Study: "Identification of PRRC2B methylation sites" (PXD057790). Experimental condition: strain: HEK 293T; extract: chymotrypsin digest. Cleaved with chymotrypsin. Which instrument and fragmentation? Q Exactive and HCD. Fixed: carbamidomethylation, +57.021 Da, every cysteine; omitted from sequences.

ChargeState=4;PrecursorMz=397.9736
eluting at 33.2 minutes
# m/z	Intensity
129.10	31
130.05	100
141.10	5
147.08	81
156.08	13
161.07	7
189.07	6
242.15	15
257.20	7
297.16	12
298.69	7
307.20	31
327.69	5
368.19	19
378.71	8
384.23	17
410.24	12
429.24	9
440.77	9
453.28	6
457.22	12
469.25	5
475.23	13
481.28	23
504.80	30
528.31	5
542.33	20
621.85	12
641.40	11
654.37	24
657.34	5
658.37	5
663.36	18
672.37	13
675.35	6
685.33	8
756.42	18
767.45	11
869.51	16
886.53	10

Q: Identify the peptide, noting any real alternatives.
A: {"KKGDIVDIKGMGTVQ": 0.99}

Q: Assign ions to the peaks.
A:
m/z 129.10: b2++
m/z 130.05: y1-NH3
m/z 147.08: y1
m/z 161.07: internal GM-CO
m/z 189.07: internal GM
m/z 257.20: b2
m/z 378.71: b7++
m/z 429.24: b4
m/z 542.33: b5
m/z 621.85: b12++
m/z 641.40: b6
m/z 663.36: b13-H2O++
m/z 672.37: b13++
m/z 756.42: b7
m/z 869.51: b8

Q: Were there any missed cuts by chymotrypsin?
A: No missed sites.

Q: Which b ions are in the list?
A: b2, b4, b5, b6, b7, b8, b12 and b13.

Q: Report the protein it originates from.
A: Large ribosomal subunit protein eL21 (RPL21, P46778), residues 35 to 49.

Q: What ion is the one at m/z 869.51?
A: m/z 869.51 is labelled b8, which refers to the first 8 residues (KKGDIVDI), charge 1+.